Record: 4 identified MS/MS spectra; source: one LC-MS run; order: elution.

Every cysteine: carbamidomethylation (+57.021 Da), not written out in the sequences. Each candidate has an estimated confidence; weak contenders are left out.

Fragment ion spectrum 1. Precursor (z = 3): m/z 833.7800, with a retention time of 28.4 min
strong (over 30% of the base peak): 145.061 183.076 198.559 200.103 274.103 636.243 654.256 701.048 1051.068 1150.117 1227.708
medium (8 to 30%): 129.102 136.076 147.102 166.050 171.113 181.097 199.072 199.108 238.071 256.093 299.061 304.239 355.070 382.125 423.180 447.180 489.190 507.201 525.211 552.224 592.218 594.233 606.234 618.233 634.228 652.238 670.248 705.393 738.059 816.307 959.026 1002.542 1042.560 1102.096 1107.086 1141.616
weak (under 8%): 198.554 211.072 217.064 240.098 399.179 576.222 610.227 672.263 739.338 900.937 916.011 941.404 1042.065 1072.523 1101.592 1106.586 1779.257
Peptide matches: {"AQPTPSSSATQSKPTPVKPNYALK with an M+1 precursor": "90%"}
Calculated mass: 2497.3177 Da
Share of listed intensity explained: 35%
Cleavages seen: 7 of 23
Peaks accounted for: y1-H2O (129.102) | immonium Y (136.076) | b2-NH3 (183.076) | b2 (200.103) | y6 (705.393) | y18 2+ (959.026) | y19 2+ (1002.542) | y20-H2O 2+ (1042.065) | y20-NH3 2+ (1042.560) | y20 2+ (1051.068) | y21 2+ (1101.592) | y21 2+ isotope (1102.096) | y22 2+ (1150.117) | y11 (1227.708)

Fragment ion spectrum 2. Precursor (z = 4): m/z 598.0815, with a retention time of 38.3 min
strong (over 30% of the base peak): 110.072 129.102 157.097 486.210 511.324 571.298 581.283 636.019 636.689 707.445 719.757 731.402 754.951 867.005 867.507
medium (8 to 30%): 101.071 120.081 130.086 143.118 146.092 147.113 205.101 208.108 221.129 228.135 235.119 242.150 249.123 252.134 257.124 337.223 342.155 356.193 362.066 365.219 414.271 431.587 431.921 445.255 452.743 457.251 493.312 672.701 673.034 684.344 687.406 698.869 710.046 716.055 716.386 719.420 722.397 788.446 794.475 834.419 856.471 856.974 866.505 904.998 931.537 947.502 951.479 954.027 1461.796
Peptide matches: {"GGLQQPPHLPAGPHAHSPVPPGIK": "99%"}
Calculated mass: 2388.2815 Da
Share of listed intensity explained: 38%
Cleavages seen: 12 of 23
Peaks accounted for: immonium Q (101.071) | immonium H (110.072) | y1-H2O (129.102) | y1-NH3 (130.086) | y1 (147.113) | b3 (228.135) | int. PPG (252.134) | b4 (356.193) | int. PPGI (365.219) | y4 (414.271) | int. PPHL (445.255) | y5 (511.324) | y19 3+ (636.019) | y7 (707.445) | y15-H2O 2+ (722.397) | y15 2+ (731.402) | y8 (794.475) | y17 2+ (856.471) | y18 2+ (904.998) | y9 (931.537) | y15 (1461.796)

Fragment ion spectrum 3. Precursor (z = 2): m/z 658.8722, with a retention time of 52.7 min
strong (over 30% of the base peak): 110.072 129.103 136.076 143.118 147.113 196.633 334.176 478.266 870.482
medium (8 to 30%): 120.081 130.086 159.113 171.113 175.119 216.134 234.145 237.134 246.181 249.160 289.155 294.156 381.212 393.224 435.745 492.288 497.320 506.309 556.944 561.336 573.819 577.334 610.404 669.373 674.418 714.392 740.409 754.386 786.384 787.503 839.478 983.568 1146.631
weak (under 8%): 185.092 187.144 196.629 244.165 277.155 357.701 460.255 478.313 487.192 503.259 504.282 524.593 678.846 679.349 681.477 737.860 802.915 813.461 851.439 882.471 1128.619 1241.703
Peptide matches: {"AVYIGVHVPFSK": "99%"}
Calculated mass: 1315.7289 Da
Share of listed intensity explained: 68%
Cleavages seen: 10 of 11
Peaks accounted for: immonium H (110.072) | immonium F (120.081) | y1-H2O (129.103) | y1-NH3 (130.086) | immonium Y (136.076) | a2 (143.118) | y1 (147.113) | b2 (171.113) | y2-H2O (216.134) | y2 (234.145) | int. VH (237.134) | int. YI-CO (249.160) | int. YI (277.155) | int. GVH (294.156) | b3 (334.176) | y6 2+ (357.701) | y3 (381.212) | int. GVHV (393.224) | y8 2+ (435.745) | y4-H2O (460.255) | y4 (478.266) | y9 2+ (492.288) | b5 (504.282) | y10 2+ (573.819) | y5 (577.334) | y6 (714.392) | b7 (740.409) | y7 (813.461) | b8 (839.478) | y8 (870.482) | y9 (983.568) | y10-H2O (1128.619) | y10 (1146.631)

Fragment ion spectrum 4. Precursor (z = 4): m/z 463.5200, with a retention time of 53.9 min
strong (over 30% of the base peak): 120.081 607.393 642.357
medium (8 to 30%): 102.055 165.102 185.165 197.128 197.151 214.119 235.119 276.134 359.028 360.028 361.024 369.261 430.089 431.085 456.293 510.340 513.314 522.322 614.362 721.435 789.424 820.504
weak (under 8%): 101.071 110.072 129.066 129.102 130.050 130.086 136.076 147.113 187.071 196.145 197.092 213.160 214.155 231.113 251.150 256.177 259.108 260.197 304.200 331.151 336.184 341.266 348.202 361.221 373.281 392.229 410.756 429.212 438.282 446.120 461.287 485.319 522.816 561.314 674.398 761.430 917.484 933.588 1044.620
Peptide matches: {"RVLSGEFQIVNPHLLK with an M+1 precursor": "85%", "RVLSGEFQ(+0.98)IVNPHLLK": "5%"}
The 1 Da shift has two readings: isotope or deamidation.
Calculated mass: 1849.0574 Da
Share of listed intensity explained: 74%
Cleavages seen: 14 of 15
Peaks accounted for, assuming the first: immonium Q (101.071) | immonium E (102.055) | immonium H (110.072) | b2-NH3 2+ (120.081) | y1-H2O (129.102) | y1-NH3 (130.086) | y1 (147.113) | int. VL-CO (185.165) | int. GE (187.071) | int. VL (213.160) | int. VN (214.119) | int. PH (235.119) | int. HL (251.150) | b2 (256.177) | y2 (260.197) | int. FQ (276.134) | y5 2+ (304.200) | a3 (341.266) | int. PHL (348.202) | y6 2+ (361.221) | b3 (369.261) | y3 (373.281) | y7 2+ (410.756) | b4-H2O (438.282) | b4 (456.293) | int. PHLL (461.287) | a5 (485.319) | y4 (510.340) | b5 (513.314) | y9-NH3 2+ (522.816) | y5 (607.393) | a6 (614.362) | b6 (642.357) | y6 (721.435) | a7 (761.430) | b7 (789.424) | y7 (820.504) | b8 (917.484) | y8 (933.588) | y9-NH3 (1044.620)

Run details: Sample: Homo sapiens. Recorded for this sample: strain: HEK293; material: cells; fraction: 10. Digestion protease: trypsin. The experiment used HCD for fragmentation.